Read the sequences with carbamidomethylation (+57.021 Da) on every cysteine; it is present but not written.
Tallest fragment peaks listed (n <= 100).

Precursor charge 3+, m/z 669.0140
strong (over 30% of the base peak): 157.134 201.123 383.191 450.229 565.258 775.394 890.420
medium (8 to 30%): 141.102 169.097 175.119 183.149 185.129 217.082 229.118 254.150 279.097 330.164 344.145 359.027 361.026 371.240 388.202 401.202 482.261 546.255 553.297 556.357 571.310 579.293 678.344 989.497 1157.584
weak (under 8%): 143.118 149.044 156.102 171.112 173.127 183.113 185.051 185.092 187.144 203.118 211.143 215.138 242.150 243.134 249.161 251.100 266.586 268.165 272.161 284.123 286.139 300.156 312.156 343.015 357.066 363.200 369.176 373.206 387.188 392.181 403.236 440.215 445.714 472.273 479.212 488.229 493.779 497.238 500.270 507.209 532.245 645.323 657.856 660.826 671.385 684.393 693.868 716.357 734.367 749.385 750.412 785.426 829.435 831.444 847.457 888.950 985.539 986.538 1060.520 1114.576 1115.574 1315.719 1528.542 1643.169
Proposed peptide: DIDYLASLESLDNGKPVR
Probability correct: 0.98
Modifications: none
Molecular formula: C87H141N23O31
Calculated mass: 2004.0164 Da
Mass error: +1.9 ppm
Matched intensity: 20%
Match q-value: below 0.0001
Measured neutral mass: 2004.020 Da
Labelled peaks: 175.119 [y1] | 201.123 [a2] | 229.118 [b2] | 344.145 [b3] | 371.240 [y3] | 479.212 [a4] | 507.209 [b4] | 556.357 [y5] | 657.856 [y12++] | 785.426 [y7] | 831.444 [y15++] | 888.950 [y16++] | 985.539 [y9] | 1114.576 [y10] | 1115.574 [y10 M+1]

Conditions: The material is from Trichoplax sp. H2. Metaproteomics of whole Trichoplax H2 animals hosting two intracellular bacterial symbionts. Pooled samples of 10 or 30 individuals were analysed to characterise symbiont physiology. No experimental contrast between conditions is designed. Sample conditions: material: whole animals. Digested with trypsin. Fragment spectra were generated by HCD and measured on Q Exactive.